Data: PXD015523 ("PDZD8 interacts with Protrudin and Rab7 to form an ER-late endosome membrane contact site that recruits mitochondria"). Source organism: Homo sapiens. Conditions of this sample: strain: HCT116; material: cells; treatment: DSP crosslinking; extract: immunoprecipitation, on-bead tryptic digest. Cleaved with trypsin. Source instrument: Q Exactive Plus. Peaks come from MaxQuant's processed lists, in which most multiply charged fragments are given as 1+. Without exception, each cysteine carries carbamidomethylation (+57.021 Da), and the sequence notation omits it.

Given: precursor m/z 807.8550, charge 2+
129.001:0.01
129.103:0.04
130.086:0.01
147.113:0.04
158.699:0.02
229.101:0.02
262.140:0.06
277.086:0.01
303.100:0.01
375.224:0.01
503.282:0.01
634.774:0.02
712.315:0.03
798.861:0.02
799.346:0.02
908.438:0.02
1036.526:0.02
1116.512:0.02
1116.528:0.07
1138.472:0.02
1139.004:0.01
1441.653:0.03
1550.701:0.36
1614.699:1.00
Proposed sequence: [+42.0106]-MEM[+15.9949]EKEFEQIDK, probability 90%
Chemical formula: C68H107N15O26S2
Intensity explained: 67%
Cleavages seen: 8 of 11
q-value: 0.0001
Protein: Tyrosine-protein phosphatase non-receptor type 1 (PTPN1, P18031)
Protein positions: 1-12
Neutral mass: 1613.695 Da
Order not shown by the fragments: M3-E4, E6-E8
Peak assignments:
y1-H2O: 129.103
y1-NH3: 130.086
y1: 147.113
y2: 262.140
b2: 303.100
y3: 375.224
y4: 503.282
precursor-NH3²⁺: 799.346
y7: 908.438
y8: 1036.526
y11: 1441.653
precursor: 1614.699